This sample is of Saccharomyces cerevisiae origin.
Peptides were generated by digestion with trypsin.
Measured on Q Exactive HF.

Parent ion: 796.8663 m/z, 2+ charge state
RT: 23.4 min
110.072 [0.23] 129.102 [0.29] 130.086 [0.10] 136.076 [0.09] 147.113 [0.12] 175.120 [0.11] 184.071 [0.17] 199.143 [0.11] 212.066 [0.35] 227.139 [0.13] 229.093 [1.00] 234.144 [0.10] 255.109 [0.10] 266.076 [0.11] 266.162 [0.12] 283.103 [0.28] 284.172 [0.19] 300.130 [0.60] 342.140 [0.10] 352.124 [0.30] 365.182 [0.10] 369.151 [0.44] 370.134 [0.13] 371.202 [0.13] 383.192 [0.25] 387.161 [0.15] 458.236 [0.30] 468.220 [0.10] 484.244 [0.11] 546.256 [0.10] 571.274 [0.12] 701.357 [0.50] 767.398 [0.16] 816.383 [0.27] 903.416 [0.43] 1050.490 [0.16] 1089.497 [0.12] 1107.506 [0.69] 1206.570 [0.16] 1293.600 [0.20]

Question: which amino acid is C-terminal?
Lysine, K.

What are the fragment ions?
y1 +K = 147.11, y2 +H = 284.17, y3 +S = 371.20, y4 +S = 458.24, y7 +GSV = 701.36, y8 +N[Deamidated] = 816.38, y9 +S = 903.42, y10 +F = 1050.49, y11 +G = 1107.51, y12 +V = 1206.57, y13 +S = 1293.60, b2 +NN = 229.09, b3 +A = 300.13, b4 +S = 387.16, y1-H2O = 129.10, y1-NH3 = 130.09, y2-H2O = 266.16, y11-H2O = 1089.50, b2-NH3 = 212.07, b3-NH3 = 283.10, b4-H2O = 369.15, b4-NH3 = 370.13, b5-H2O = 468.22, immonium H = 110.07

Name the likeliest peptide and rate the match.
NNASVGFSN[Deamidated]GSVSSHK
Match probability: 0.99